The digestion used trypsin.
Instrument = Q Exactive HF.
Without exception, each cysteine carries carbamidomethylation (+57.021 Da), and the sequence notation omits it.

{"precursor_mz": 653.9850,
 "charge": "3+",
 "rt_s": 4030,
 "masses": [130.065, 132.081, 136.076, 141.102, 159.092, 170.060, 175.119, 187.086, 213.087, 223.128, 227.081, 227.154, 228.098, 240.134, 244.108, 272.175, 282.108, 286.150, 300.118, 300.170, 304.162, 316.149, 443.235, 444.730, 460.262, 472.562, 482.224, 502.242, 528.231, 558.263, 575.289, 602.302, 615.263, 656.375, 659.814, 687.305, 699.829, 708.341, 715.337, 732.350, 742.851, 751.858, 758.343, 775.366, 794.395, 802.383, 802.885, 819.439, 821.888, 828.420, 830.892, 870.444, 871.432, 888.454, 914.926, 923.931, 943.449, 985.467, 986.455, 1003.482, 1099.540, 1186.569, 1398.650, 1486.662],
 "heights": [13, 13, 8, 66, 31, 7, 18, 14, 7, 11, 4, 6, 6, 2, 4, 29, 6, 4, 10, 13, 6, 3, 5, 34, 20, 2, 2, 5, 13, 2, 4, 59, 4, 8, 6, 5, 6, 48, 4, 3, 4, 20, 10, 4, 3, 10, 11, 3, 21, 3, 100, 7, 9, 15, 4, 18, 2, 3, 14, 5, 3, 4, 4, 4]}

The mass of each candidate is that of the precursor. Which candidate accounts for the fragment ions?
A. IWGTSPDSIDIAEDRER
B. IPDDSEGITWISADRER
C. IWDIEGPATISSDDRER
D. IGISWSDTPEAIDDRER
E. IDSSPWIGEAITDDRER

IWGTSPDSIDIAEDRER, option A.

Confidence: 99%
What each peak is: Imm-W at 159.092; y1 at 175.119; internal PD at 213.087; internal WG at 244.108; a2 at 272.175; internal SPD-H2O at 282.108; y2-H2O at 286.150; internal SPD at 300.118; b2 at 300.170; y2 at 304.162; internal DSI at 316.149; y3-NH3 at 443.235; y7++ at 444.730; y3 at 460.262; y8++ at 502.242; internal PDSID at 528.231; y4-NH3 at 558.263; y4 at 575.289; y10++ at 602.302; y11++ at 659.814; y5-NH3 at 687.305; y12-NH3++ at 699.829; y12++ at 708.341; y13-H2O++ at 742.851; y13++ at 751.858; y6-NH3 at 758.343; y6 at 775.366; y14++ at 802.383; y14++ M+1 at 802.885; y15-H2O++ at 821.888; y15++ at 830.892; y7-H2O at 870.444; y7-NH3 at 871.432; y7 at 888.454; y16-H2O++ at 914.926; y16++ at 923.931; y8-H2O at 985.467; y8-NH3 at 986.455; y8 at 1003.482; y9-NH3 at 1099.540; y10-NH3 at 1186.569; y12-NH3 at 1398.650